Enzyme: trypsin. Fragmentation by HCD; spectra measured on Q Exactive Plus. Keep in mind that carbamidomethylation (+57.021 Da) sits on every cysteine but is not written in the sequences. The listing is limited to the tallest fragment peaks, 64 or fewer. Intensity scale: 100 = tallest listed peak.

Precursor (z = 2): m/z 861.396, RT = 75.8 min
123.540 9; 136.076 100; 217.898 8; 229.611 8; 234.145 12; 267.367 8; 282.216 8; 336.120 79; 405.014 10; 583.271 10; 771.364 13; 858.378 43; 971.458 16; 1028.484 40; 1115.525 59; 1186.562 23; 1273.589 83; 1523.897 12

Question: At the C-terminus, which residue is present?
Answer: The residue is lysine (K).

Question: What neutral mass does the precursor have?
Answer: 1720.777 Da = 2 × (m/z − 1.00728).

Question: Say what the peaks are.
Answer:
136.08,Y immonium
234.15,y2
336.12,b3
583.27,y5
771.36,y7
858.38,y8
971.46,y9
1028.48,y10
1115.53,y11
1186.56,y12
1273.59,y13

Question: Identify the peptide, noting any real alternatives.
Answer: DGYLSASGLSSTYADSK
Certainty: very strong

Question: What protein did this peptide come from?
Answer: Uncharacterized lipoprotein YcdA (ycdA, O34538, Bacillus subtilis), residues 215 to 231.